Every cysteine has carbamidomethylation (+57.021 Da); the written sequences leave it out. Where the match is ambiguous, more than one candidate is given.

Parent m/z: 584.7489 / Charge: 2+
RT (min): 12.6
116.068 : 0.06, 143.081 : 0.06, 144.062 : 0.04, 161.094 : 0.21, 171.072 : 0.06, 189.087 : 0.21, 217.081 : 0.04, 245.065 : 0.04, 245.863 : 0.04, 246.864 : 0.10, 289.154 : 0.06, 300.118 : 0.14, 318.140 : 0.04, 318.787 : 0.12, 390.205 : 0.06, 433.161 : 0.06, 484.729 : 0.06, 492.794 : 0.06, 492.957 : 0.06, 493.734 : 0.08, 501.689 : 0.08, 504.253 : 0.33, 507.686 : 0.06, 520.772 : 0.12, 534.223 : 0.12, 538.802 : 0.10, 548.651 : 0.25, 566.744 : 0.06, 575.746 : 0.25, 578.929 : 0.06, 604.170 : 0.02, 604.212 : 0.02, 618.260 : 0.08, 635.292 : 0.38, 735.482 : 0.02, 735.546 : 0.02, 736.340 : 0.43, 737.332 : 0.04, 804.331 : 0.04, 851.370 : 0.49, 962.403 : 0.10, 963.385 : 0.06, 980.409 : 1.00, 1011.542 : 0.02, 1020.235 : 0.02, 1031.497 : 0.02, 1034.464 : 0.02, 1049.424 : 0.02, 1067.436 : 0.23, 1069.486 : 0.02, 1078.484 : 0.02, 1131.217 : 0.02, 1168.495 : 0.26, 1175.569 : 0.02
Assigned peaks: y3 390.205 | y4 504.253 | y5 635.292 | y6 736.340 | y7 851.370 | y8 980.409 | y9 1067.436 | y9 2+ 534.223 | b2 189.087 | b4 433.161 | y5-NH3 618.260 | y8-H2O 962.403 | y8-NH3 963.385 | y9-H2O 1049.424 | b3-H2O 300.118 | a2 161.094 | parent-H2O 2+ 575.746 | parent 1168.495 | int(SE) 217.081
Peptide call: TSEDTMNTNR
Confidence: firm, 99%
Formula: C43H73N15O21S | Precursor error: +0.5 ppm | Explained intensity: 70% | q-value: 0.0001 | From protein: UDP-N-acetylglucosamine--peptide N-acetylglucosaminyltransferase (CEY00_Acc15524, A0A2R6QMV6) | Protein's organism: Actinidia chinensis | Residues whose order the peaks leave open: T8-R10

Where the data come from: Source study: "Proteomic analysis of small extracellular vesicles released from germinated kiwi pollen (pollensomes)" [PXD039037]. Derived from Actinidia chinensis. Recorded for this sample: material: extracellular vesicles from pollen; treatment: germinated pollen; medium: germination medium (10% sucrose, boric acid, calcium nitrate). Digested with trypsin. MS instrument: TripleTOF 6600.